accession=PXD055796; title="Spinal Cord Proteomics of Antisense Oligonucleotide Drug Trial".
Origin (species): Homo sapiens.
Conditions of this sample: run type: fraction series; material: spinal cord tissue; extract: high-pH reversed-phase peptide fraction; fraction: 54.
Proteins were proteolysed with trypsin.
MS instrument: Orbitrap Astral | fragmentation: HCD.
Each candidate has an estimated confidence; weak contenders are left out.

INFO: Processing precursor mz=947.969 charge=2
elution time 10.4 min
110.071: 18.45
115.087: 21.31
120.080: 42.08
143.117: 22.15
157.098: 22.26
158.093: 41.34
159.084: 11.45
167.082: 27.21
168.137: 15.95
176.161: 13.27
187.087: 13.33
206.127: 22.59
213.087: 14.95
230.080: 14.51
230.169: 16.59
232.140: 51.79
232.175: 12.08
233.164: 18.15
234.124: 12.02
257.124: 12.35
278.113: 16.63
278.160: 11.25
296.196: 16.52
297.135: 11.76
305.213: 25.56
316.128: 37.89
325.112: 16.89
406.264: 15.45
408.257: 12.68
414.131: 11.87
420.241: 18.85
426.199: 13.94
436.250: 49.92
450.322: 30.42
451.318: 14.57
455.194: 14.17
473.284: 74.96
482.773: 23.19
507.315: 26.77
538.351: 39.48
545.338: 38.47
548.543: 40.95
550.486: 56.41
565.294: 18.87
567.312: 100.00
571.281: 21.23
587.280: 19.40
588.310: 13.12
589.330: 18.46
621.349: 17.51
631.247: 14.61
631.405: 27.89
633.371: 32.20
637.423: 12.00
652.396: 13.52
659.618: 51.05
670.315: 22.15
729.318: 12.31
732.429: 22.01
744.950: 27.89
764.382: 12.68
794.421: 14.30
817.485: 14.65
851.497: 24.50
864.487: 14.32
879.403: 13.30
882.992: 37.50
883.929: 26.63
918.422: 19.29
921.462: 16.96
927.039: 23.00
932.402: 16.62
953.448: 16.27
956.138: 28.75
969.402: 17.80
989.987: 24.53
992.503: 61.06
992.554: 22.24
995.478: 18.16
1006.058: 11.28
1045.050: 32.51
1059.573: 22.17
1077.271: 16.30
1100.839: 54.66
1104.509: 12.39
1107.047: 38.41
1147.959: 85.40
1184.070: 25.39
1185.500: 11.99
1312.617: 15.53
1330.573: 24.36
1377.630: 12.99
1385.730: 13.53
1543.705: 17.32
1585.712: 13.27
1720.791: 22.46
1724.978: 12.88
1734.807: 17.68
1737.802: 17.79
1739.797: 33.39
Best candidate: (tmtpro)-MELNEAWEDLQGR [high, 99%]
Elemental formula: C75[13C]7H128N20[15N]2O27S
Bonds covered: 8 of 12
Protein: Spectrin alpha chain, erythrocytic 1 (SPTA1, P02549)
Residues: 1265-1277
Organism: Homo sapiens
Residues whose order the peaks leave open: L3-E5, W7-E8, L10-Q11
Fragment ions: 158.093 (y1-17) | 232.140 (y2) | 305.213 (whole tag) | 408.257 (a1) | 436.250 (b1) | 473.284 (y4) | 565.294 (b2) | 571.281 (y5-17) | 588.310 (y5) | 921.462 (b5) | 992.503 (b6) | 1312.617 (y11-18) | 1720.791 (b12)